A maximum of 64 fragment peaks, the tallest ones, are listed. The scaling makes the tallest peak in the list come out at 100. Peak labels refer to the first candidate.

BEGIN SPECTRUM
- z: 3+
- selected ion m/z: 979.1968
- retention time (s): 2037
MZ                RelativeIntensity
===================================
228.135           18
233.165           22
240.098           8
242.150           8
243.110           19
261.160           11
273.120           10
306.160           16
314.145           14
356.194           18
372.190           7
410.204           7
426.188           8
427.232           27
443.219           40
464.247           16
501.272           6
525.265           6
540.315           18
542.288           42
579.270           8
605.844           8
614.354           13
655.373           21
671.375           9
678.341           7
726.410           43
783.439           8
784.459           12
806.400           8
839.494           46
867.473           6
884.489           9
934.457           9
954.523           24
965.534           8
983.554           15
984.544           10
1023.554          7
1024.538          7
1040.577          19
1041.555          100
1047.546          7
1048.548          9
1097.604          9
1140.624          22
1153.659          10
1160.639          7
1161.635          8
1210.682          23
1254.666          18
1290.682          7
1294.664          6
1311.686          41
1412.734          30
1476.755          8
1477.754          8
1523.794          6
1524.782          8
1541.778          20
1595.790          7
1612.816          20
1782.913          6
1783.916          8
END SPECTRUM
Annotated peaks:
y2 +MR	306.160
y3 +H	443.219
y4 +V	542.288
y5 +I	655.373
y6 +A	726.410
y7 +I	839.494
y8 +D	954.523
y9 +S	1041.555
y10 +V	1140.624
y11 +N	1254.666
y12 +G	1311.686
y13 +T	1412.734
y14 +E	1541.778
y15 +A	1612.816
y17 +GI	1782.913
b2 +IN	228.135
b3 +Q	356.194
b4 +A	427.232
b5 +L	540.315
b7 +KD	783.439
b8 +T	884.489
b9 +V	983.554
b10 +G	1040.577
b11 +I	1153.659
b12 +G	1210.682
b12²⁺	605.844
y3-NH3	426.188
y4-NH3	525.265
y12-NH3	1294.664
y15-NH3	1595.790
b4-NH3	410.204
b10-NH3	1023.554
int. GIA	242.150
int. NQ	243.110
int. TGN	273.120
int. NQA	314.145
int. TGNV	372.190
y17 iso1	1783.916
Ranked matches:
- INQALKDTVGIGIAETGNVSDIAIVHMR: high
PTMs: none; Molecular formula: C126H215N37O41S; Monoisotopic mass: 2934.5597 Da; Cleavages seen: 24 of 27; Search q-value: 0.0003; Species: Nitrospira moscoviensis; Measured neutral mass: 2934.569 Da

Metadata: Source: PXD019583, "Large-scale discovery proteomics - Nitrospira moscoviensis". The sample was obtained from Nitrospira moscoviensis. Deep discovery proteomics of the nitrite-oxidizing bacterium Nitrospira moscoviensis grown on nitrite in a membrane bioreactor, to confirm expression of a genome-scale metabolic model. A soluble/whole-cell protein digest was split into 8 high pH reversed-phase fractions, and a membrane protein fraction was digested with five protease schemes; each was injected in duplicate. Recorded for this sample: strain: M-1; genome: NZ_CP011801.1; material: cells; medium: NOB mineral salts medium with nitrite; setting: membrane bioreactor, steady state; extract: membrane protein fraction (DDM solubilised). Enzymatic digestion was performed using trypsin. The data come from Q Exactive.